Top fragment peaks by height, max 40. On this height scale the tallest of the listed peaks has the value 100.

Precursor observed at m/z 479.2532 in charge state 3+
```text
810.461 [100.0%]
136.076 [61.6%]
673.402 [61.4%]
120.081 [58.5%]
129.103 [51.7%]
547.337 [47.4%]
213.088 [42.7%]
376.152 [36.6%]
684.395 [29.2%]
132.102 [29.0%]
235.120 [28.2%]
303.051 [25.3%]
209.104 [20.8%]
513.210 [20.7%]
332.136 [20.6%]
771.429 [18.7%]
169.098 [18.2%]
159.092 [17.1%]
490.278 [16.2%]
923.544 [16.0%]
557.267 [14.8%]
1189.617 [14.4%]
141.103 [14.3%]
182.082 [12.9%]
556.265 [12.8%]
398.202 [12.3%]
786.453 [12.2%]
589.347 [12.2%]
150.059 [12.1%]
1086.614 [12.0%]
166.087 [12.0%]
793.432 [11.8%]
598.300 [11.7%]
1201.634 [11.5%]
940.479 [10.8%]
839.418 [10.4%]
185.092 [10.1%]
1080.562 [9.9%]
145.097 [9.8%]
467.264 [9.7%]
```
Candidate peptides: {"HPDYIHGRLQSL": "99%"}
Mods: none | Monoisotopic mass: 1434.7368 Da | Explained intensity: 43% | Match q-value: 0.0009 | Protein match: DNA excision repair protein ERCC-1 (ERCC1, P07992) | Taxon: Homo sapiens
Peak labels:
  132.10 y1+
  136.08 imm(Y)
  235.12 b2+
  332.14 b3-H2O+
  376.15 PDY internal
  513.21 b4+
  673.40 y6+
  793.43 y7-NH3+
  810.46 y7+
  923.54 y8+
  1086.61 y9+
  1201.63 y10+

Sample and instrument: The sample under study is from Homo sapiens. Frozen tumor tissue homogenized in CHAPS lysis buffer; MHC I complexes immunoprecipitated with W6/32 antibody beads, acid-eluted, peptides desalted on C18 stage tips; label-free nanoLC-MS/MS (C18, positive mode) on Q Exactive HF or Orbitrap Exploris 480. Conditions of this sample: material: lung tumor tissue; clinical group: non-small cell lung carcinoma; extract: MHC class I immunoprecipitation (W6/32), eluted peptides. Undigested sample; no protease applied.